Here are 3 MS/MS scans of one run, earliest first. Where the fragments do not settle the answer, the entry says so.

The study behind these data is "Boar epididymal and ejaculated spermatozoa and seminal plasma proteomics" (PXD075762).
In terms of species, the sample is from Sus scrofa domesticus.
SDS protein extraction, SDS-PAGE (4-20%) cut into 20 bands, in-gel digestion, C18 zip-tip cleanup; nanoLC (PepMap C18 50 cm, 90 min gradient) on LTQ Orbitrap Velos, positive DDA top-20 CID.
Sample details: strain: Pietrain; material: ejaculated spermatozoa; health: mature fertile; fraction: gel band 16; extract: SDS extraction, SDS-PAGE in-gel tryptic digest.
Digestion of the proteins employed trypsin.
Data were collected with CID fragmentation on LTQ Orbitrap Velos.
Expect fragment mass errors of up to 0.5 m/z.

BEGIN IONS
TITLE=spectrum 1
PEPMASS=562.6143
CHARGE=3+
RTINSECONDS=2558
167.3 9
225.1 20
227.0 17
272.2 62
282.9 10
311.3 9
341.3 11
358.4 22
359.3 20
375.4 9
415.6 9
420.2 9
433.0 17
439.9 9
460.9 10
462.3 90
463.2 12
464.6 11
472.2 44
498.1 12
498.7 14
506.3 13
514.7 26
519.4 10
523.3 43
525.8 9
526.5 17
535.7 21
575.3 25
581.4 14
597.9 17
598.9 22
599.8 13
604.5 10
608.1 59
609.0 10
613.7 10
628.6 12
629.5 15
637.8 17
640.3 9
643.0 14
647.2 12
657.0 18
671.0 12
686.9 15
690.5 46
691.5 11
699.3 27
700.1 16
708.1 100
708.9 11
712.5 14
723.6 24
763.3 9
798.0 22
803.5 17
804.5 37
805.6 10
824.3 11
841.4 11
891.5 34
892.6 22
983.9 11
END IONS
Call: not identified

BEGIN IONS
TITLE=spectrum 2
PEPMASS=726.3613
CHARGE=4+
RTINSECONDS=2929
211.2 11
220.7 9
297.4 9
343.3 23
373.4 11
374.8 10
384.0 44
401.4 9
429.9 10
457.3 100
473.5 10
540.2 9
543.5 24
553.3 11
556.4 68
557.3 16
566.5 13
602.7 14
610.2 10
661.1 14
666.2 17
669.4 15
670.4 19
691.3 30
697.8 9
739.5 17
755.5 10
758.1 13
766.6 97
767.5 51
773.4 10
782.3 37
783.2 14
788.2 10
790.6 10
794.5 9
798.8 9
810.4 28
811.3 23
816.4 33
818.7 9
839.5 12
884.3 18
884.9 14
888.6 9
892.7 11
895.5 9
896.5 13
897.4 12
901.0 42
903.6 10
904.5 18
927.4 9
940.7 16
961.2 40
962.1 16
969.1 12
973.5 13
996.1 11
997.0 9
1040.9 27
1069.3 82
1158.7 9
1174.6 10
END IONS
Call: KKYPETQTESQEIGWDSEPLVNPAR
Confidence in the match: confident
Precursor mass error: +0.6 ppm; Bonds covered: 11 of 24
Annotated peaks: y3 = 343.3; y4 = 457.3; y5 = 556.4; y6 = 669.4; y7 = 766.6; y7++ = 384.0; y8 = 895.5; b11++ = 661.1; b13++ = 782.3; b14++ = 810.4; b15++ = 903.6; b16++ = 961.2; b18++ = 1069.3; b21+++ = 816.4; y5 iso1 = 557.3; y7 iso1 = 767.5

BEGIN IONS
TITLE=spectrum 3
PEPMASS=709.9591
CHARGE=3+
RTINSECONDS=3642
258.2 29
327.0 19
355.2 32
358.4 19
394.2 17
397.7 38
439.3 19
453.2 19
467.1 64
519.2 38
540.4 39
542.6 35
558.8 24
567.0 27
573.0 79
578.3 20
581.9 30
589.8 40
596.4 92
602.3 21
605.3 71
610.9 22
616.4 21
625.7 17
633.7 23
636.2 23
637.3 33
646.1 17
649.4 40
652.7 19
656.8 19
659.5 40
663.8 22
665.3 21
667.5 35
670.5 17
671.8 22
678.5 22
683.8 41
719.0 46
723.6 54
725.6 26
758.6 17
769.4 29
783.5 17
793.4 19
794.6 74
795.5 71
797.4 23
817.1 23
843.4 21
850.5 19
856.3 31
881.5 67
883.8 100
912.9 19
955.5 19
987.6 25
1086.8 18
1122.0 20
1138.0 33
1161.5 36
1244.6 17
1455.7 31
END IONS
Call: not identified